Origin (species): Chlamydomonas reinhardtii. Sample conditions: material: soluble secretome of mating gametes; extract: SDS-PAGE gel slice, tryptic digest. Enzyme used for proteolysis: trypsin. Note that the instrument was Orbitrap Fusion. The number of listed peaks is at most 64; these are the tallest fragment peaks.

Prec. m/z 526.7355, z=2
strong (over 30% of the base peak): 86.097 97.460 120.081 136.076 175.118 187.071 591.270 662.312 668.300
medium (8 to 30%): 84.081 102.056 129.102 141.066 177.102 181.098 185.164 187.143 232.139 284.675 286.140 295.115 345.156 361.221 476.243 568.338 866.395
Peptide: ADGFADDSVR
Certainty: 99%
Chemical formula: C43H65N13O18; Calculated monoisotopic mass: 1051.4571 Da; Precursor error: -0.6 ppm; Explained intensity: 40%; Bonds covered: 6 of 9; Species: Chlamydomonas reinhardtii; Observed mass: 1051.456 Da
Assigned peaks: 662.312 y6; 187.071 b2; 120.081 Imm-F; 591.270 y5; 175.118 y1; 866.395 y8; 476.243 y4; 361.221 y3